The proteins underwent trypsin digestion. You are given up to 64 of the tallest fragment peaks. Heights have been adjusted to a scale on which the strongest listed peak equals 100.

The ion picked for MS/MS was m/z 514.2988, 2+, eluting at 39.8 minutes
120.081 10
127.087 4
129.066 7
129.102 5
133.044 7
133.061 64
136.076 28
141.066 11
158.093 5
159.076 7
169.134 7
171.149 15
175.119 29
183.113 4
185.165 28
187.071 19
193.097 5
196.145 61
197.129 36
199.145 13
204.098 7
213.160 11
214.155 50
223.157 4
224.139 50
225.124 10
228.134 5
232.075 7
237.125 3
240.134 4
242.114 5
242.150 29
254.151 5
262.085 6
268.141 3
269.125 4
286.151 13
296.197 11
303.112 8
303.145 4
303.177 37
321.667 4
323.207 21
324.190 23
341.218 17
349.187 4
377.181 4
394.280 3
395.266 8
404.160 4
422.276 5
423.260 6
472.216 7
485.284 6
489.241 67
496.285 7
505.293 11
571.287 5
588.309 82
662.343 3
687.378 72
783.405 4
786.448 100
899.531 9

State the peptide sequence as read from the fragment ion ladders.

With m/z 514.2988 and charge 2+, the precursor has a neutral mass of 1026.583 Da.

The y ions, taken from the C-terminus, build up from water plus a proton (19.018):
y1 175.119: +156.101 = R
y2 303.177: +128.058 = Q
y(n) 489.241: +186.064 = possibly W, or A + D, or E + G (order not shown)
y(n) 588.309: +99.068 = V
y(n) 687.378: +99.069 = V
y(n) 786.448: +99.070 = V
y(n) 899.531: +113.083 = L/I
From the end of the y ladder to the whole peptide (MH+): 128.06 = Q

Series: b; read from: N-terminus; start: a proton (1.007):
b2 242.150: +241.143 = possibly L/I + Q (order not shown)
b3 341.218: +99.068 = V

These steps get as far as QLVVV<gap 186.064>QR, leaving the gaps open. L is written for L/I.

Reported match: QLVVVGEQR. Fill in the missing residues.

Gap 186.064 -> GE (186.064)
The whole peptide comes to 1026.582 Da, against 1026.583 measured.

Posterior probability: 99%
Explained peaks: 158.093 -> y(1)-NH3; 159.076 -> int. GE-CO; 171.149 -> int. VV-CO; 175.119 -> y(1); 185.165 -> int. LV-CO; 187.071 -> int. GE; 199.145 -> int. VV; 213.160 -> int. LV; 214.155 -> a(2); 224.139 -> b(2)-H2O; 225.124 -> b(2)-NH3; 242.150 -> b(2); 286.151 -> y(2)-NH3; 303.177 -> y(2); 323.207 -> b(3)-H2O; 324.190 -> b(3)-NH3; 341.218 -> b(3); 422.276 -> b(4)-H2O; 423.260 -> b(4)-NH3; 472.216 -> y(4)-NH3; 489.241 -> y(4); 505.293 -> p-H2O 2+; 571.287 -> y(5)-NH3; 588.309 -> y(5); 687.378 -> y(6); 786.448 -> y(7); 899.531 -> y(8)